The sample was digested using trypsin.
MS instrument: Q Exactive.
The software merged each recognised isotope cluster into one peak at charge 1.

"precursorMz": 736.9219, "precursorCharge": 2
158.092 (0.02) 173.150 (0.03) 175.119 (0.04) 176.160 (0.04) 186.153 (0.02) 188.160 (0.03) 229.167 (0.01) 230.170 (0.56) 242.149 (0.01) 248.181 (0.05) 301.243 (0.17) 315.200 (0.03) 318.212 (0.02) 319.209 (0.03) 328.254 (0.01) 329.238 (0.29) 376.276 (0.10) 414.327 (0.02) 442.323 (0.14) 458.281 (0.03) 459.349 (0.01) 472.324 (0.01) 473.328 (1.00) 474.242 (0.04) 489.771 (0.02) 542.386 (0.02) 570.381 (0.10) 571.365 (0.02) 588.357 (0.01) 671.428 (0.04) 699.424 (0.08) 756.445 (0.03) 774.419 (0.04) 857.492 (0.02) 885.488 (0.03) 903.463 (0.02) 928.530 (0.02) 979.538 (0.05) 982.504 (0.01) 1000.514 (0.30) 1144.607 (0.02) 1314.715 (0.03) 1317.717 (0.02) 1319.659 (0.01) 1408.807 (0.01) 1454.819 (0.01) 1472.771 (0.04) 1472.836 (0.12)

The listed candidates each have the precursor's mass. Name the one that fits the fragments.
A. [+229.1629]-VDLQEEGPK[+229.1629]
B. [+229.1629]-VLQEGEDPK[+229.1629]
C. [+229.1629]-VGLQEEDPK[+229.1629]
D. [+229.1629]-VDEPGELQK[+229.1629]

B, i.e. [+229.1629]-VLQEGEDPK[+229.1629].

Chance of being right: 99%
Peaks accounted for:
473.328 y2+
230.170 cleaved tag
1000.514 b7+
329.238 b1+
301.243 a1+
442.323 b2+
1472.836 precursor+
376.276 y1+
570.381 b3+
699.424 b4+
671.428 a4+
774.419 y5+
885.488 b6+
756.445 b5+
857.492 a6+
542.386 a3+
414.327 a2+
1144.607 y8+
903.463 y6+
588.357 y3+
982.504 b7-H2O+
242.149 internal-LQ